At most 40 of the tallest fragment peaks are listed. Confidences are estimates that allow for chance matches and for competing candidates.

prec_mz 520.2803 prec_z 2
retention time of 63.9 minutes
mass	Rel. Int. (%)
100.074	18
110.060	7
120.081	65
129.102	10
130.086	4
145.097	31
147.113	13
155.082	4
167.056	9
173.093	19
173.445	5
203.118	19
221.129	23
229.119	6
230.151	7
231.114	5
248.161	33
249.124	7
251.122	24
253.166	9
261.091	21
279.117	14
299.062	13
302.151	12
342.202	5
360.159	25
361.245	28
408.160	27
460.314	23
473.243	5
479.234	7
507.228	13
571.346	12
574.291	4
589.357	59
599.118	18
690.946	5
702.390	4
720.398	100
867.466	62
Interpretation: ATFMEVLTK 99%
Mods: none
Theoretical neutral mass: 1038.5420 Da
Precursor error: +3.9 ppm
Cleavages seen: 7 of 8
Protein: Neurofibromin (NF1, P21359)
Protein positions: 1177-1185
Organism: Homo sapiens
Precursor neutral mass: 1038.546 Da
Residues the ladder does not order: A1-T2
Annotated peaks:
ion	m/z
y6	720.398
imm F	120.081
y7	867.466
y5	589.357
y2	248.161
a2	145.097
y3	361.245
int FME	408.160
int MEV	360.159
int FM-CO	251.122
y4	460.314
int TF-CO	221.129
int ME	261.091
b2	173.093
int FM	279.117
int FMEV	507.228
y1	147.113
b3-H2O	302.151
y5-H2O	571.346
y1-H2O	129.102
y2-H2O	230.151
int TF	249.124
int EV	229.119
int EVL	342.202
int TF-H2O	231.114
int MEVL	473.243
b2-H2O	155.082
y1-NH3	130.086
y6-H2O	702.390

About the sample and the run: Organism of origin: Homo sapiens. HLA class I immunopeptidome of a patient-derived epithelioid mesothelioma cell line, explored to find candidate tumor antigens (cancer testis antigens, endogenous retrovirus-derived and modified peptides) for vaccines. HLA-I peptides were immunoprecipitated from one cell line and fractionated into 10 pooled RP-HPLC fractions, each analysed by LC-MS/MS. The analysis was done without digesting the sample with a protease. MS/MS acquired on Orbitrap Fusion.